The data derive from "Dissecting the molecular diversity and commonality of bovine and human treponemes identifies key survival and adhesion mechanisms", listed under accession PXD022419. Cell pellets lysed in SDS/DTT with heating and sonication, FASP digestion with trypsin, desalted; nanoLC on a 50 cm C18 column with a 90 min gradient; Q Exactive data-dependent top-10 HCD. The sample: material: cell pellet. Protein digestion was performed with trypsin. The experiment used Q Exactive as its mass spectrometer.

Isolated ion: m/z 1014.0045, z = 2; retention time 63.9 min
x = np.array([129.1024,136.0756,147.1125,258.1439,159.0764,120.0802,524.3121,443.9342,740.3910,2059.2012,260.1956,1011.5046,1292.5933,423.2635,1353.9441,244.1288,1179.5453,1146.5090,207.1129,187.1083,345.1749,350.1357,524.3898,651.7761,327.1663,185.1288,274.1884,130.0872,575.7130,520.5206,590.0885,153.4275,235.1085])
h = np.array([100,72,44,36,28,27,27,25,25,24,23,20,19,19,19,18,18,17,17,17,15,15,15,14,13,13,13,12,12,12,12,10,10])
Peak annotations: 120.0802: imm. F; 129.1024: y1-H2O; 130.0872: y1-NH3; 136.0756: imm. Y; 147.1125: y1; 159.0764: b2; 187.1083: internal VS; 207.1129: internal SF-CO; 235.1085: internal SF; 244.1288: internal DK; 258.1439: b3; 260.1956: y2; 327.1663: b4-H2O; 345.1749: b4; 350.1357: internal SFD; 423.2635: y3; 524.3121: y4; 740.3910: y6; 1011.5046: b9; 1179.5453: y9
Shortlist:
  TGVSFDKLYFESETYLK, confident, 99%
Mods: none; Chemical formula: C95H139N19O30; Calculated mass: 2025.9935 Da; Precursor mass error: +0.5 ppm; Share of listed intensity explained: 73%; Cleavages seen: 10 of 16; Protein match: Arginine--tRNA ligase (argS, A0AAE6IVN8); Precursor neutral mass: 2025.994 Da